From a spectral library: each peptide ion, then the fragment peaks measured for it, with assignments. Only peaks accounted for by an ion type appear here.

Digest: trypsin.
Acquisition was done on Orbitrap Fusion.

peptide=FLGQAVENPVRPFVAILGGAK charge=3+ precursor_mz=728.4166
171.112: 1.0 "int LG"
186.087: 3.3 "int GQ"
218.149: 1.5 "y2"
233.164: 39.7 "a2"
257.124: 3.7 "int GQA"
261.159: 14.7 "b2"
275.171: 2.0 "y3"
299.171: 2.8 "int LGQ"
318.181: 2.9 "b3"
332.193: 5.7 "y4"
370.209: 1.3 "int LGQA"
445.276: 4.8 "y5"
446.240: 2.2 "b4"
489.282: 1.3 "a5"
500.252: 1.1 "b5-NH3"
517.276: 1.7 "b5"
564.846: 1.1 "y11++"
629.398: 1.6 "y7"
662.908: 9.9 "y13++"
719.929: 12.5 "y14++"
775.940: 1.5 "y15-NH3++"
784.450: 23.6 "y15++"
833.984: 27.4 "y16++"
869.503: 50.3 "y17++"
925.016: 2.9 "y18-NH3++"
933.531: 8.1 "y18++"
953.037: 1.0 "y19-H2O++"
953.529: 8.5 "y19-NH3++"
962.042: 100.0 "y19++"
972.584: 5.3 "y10"
1018.583: 5.9 "y20++"
1324.803: 1.4 "y13"
Match probability: 0.99

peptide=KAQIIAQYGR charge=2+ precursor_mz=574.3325
136.076: 5.6 "Y immonium"
175.118: 13.4 "y1"
182.128: 6.1 "b2-H2O"
183.112: 5.5 "b2-NH3"
200.103: 10.3 "int AQ"
200.139: 17.6 "b2"
214.155: 6.2 "int QI-CO"
232.140: 9.7 "y2"
242.150: 7.5 "int QI"
310.187: 11.9 "b3-H2O"
311.172: 12.0 "b3-NH3"
313.187: 11.5 "int AQI"
328.198: 17.0 "b3"
395.204: 14.4 "y3"
413.288: 13.7 "a4"
424.257: 7.9 "b4-NH3"
441.283: 26.0 "b4"
523.263: 20.2 "y4"
526.370: 6.9 "a5"
554.367: 17.1 "b5"
565.332: 6.3 "prec-H2O++"
565.823: 36.8 "prec-NH3++"
594.301: 87.6 "y5"
707.385: 100.0 "y6"
820.469: 63.7 "y7"
931.496: 11.7 "y8-NH3"
948.526: 64.0 "y8"
1019.564: 79.9 "y9"
Match probability: 0.99